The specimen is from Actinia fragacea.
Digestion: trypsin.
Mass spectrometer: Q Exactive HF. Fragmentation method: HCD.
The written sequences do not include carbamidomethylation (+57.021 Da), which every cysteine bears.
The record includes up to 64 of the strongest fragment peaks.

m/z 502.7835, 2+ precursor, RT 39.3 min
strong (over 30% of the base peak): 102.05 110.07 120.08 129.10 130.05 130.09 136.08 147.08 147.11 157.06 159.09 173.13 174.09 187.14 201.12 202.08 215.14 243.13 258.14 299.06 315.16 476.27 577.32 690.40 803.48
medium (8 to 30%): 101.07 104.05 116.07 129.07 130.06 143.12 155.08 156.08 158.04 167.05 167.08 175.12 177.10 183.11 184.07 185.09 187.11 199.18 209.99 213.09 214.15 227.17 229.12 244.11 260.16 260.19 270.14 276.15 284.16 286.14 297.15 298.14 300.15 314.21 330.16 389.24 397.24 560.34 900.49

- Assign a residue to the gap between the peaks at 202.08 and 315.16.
  Spacing 113.08 -> leucine or isoleucine (L/I), residue mass 113.08.

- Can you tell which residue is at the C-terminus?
  Lysine, i.e. K.

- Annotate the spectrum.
  y1 +K = 147.11; y2 +E = 276.15; y3 +L = 389.24; y4 +S = 476.27; y5 +T = 577.32; y6 +L = 690.40; y7 +L = 803.48; b2 +NS = 202.08; b3 +L = 315.16; y1-H2O = 129.10; y1-NH3 = 130.09; y2-H2O = 258.14; b2-H2O = 184.07; b3-H2O = 297.15; b3-NH3 = 298.14; a2 = 174.09; internal-SLL = 314.21; internal-SLE = 330.16; imm E = 102.05

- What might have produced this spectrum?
  NSLLTSLEK (confident)

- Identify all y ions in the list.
  y1, y2, y3, y4, y5, y6 and y7.

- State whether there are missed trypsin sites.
  No, none.